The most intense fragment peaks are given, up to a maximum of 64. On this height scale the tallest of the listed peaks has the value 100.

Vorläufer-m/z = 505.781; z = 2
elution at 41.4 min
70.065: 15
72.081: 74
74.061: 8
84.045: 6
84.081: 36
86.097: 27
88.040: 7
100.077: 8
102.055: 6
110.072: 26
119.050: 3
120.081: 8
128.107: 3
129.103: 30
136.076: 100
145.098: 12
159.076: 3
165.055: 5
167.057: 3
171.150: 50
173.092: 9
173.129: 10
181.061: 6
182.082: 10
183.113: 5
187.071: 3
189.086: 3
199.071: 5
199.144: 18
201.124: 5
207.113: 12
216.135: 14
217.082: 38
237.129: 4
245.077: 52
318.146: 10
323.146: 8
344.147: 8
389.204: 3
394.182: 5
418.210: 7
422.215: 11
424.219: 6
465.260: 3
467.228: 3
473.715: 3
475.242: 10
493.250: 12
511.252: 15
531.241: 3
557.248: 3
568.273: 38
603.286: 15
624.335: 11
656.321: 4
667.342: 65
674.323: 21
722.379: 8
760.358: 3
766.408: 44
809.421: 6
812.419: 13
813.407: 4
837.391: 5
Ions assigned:
ion	m/z
y1 +Y	182.08
y4 +KGG	424.22
y5 +S	511.25
y6 +I	624.34
y8 +ST	812.42
b2 +VV	199.14
a2	171.15
int STIS	389.20
immonium V	72.08
immonium T	74.06
immonium K-NH3	84.08
immonium L/I	86.10
immonium Y	136.08
Call: VVSTISKGGY
Reliability: confident, 99%
Mods: none
Intensity explained: 38%
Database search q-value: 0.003
Protein match: Cystine/glutamate transporter (SLC7A11, Q9UPY5)
Neutral mass: 1009.547 Da
Order not shown by the fragments: S3-T4, K7-G9

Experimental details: The sample material stems from Homo sapiens. Sample details: extract: MHC class I immunoprecipitated peptides. No protease was used to prepare these peptides. Instrument used: orbitrap.